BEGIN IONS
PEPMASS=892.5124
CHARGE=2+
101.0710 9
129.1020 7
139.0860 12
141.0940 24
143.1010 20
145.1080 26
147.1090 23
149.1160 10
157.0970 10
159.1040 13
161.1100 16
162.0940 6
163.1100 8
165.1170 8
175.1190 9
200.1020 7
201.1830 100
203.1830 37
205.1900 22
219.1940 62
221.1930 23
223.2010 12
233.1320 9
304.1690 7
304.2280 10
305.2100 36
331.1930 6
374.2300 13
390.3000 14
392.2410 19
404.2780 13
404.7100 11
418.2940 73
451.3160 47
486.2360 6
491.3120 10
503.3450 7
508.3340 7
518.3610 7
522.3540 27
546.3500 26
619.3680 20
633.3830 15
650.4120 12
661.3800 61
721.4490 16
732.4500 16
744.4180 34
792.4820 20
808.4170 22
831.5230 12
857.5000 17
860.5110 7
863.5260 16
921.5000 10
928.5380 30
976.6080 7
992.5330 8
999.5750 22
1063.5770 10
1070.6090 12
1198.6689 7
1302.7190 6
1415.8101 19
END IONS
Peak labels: 451.32 (y1) | 522.35 (y2) | 650.41 (y3) | 721.45 (y4) | 792.48 (y5) | 863.53 (y6) | 976.61 (y7) | 418.29 (b1) | 546.35 (b2) | 661.38 (b3) | 808.42 (b4) | 921.50 (b5) | 992.53 (b6) | 1063.58 (b7) | 744.42 (b4-CH4SO) | 857.50 (b5-CH4SO) | 928.54 (b6-CH4SO) | 999.58 (b7-CH4SO) | 1070.61 (b8-CH4SO) | 1198.67 (b9-CH4SO) | 390.30 (a1) | 518.36 (a2) | 633.38 (a3) | 860.51 (p-CH4SO²⁺) | 101.07 (immonium Q) | 305.21 (cleaved tag)
Call: (itraq8)-LQDM(ox)LAAAQAK(itraq8) - 0.99
Mods: an iTRAQ 8-plex tag on the N-terminus, oxidation on M4 and an iTRAQ 8-plex tag on K11
Calculated monoisotopic mass: 1783.0123 Da
Matched intensity: 47%
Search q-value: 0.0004
From protein: Glutaredoxin (GLRXC1, B7FSF4)
Neutral mass: 1783.010 Da

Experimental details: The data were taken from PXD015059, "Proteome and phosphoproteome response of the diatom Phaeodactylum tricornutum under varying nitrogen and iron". Sample origin: Phaeodactylum tricornutum. Conditions of this sample: material: cells. The enzyme used for digestion was trypsin. The data come from LTQ Orbitrap Velos.